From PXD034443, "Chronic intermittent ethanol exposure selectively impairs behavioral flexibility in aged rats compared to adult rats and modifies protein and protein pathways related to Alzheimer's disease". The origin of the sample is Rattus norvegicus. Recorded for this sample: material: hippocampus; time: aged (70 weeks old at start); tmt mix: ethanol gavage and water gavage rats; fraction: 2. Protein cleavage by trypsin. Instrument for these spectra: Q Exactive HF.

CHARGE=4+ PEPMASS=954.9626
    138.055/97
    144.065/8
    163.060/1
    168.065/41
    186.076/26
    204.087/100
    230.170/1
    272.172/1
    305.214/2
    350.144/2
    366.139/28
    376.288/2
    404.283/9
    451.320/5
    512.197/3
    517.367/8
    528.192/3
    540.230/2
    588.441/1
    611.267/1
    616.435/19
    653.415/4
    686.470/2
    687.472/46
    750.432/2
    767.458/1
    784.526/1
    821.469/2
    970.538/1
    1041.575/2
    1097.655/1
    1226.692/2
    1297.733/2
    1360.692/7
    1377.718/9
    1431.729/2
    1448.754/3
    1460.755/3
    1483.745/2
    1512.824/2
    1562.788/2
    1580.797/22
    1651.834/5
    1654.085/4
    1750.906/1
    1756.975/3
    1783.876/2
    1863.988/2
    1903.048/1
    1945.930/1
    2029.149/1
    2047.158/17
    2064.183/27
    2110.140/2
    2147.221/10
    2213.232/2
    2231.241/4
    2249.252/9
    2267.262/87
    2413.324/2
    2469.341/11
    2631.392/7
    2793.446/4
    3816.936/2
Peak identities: 451.320 y1 | 653.415 y3 | 767.458 y4 | 1377.718 y10 | 1448.754 y11 | 404.283 b1 | 517.367 b2 | 616.435 b3 | 687.472 b4 | 784.526 b5 | 1097.655 b8 | 1226.692 b9 | 1297.733 b10 | 1512.824 b12 | 750.432 y4-NH3 | 821.469 y5-NH3 | 1360.692 y10-NH3 | 1431.729 y11-NH3 | 376.288 a1 | 588.441 a3 | 138.055 HexNAc fragment | 144.065 HexNAc fragment | 168.065 HexNAc-2H2O | 186.076 HexNAc-H2O | 204.087 HexNAc | 366.139 HexHexNAc | 512.197 HexHexNAcFuc | 528.192 Hex2HexNAc | 2064.183 Y0 | 2267.262 Y1 | 2413.324 Y1+Fuc | 540.230 PPSEE internal | 611.267 PPSEEA internal | 305.214 tag ion
Leading candidate: [TMTpro]-VLVAPPSEEANTTK[TMTpro] carrying about 1753 Da of N-glycan of unsettled composition
Chance of being right: 0.90
Runners-up: none in contention
Measured neutral mass: 3815.821 Da